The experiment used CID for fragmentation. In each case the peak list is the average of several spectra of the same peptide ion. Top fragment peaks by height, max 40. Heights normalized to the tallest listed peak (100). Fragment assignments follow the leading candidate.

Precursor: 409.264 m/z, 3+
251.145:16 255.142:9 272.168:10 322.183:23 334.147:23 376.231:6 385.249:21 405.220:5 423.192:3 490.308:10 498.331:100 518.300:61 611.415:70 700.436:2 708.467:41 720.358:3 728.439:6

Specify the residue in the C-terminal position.
R = arginine.

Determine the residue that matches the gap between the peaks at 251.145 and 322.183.
Subtraction gives 71.038, which matches the residue mass of alanine (A) (71.037).

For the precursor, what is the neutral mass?
1224.770 Da = 3 × (m/z − 1.00728).

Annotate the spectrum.
- b2, 251.145
- y2-NH3, 255.142
- y2, 272.168
- b3, 322.183
- y3, 385.249
- internal HAPV, 405.220
- a5, 490.308
- y4, 498.331
- b5, 518.300
- y5, 611.415
- a7, 700.436
- y6, 708.467
- b7, 728.439

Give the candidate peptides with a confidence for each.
{"LHAPVPLLLPR": "99%"}

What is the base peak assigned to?
What appears at m/z 498.331 is y4, namely the last 4 residues (LLPR), charge 1+.